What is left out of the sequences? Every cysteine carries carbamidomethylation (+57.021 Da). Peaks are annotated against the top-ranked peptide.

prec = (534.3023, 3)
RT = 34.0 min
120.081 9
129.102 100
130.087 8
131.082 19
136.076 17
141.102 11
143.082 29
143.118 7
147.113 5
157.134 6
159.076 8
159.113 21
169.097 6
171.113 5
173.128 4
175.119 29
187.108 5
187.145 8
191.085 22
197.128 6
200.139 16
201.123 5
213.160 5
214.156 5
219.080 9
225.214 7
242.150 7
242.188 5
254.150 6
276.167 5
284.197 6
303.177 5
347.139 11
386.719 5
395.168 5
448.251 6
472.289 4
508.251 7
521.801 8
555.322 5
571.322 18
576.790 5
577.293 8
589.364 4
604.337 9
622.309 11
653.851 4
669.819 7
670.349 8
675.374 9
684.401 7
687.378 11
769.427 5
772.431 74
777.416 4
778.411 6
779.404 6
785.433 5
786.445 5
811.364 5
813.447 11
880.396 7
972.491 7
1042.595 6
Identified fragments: 175.119 y1, 191.085 a2, 219.080 b2, 242.150 int. VAA, 284.197 int. LVA, 347.139 b3, 386.719 y8^2, 521.801 y11^2, 604.337 y6, 675.374 y7, 772.431 y8, 1042.595 y11
Candidate: SMQLVAAKPAGASTLR
Posterior probability: 0.90
Modifications: none
Theoretical neutral mass: 1599.8767 Da
Error: +5.2 ppm
Matched intensity: 28%
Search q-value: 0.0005
Measured neutral mass: 1599.885 Da
Order not shown by the fragments: S1-M2, L4-V5, A6-K8, G11-L15

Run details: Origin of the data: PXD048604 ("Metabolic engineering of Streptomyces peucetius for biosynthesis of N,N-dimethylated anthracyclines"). The biological source of the sample is Streptomyces peucetius subsp. caesius. Enzymatic digestion was performed using trypsin. Instrument used: Q Exactive HF. Fragmentation used: HCD.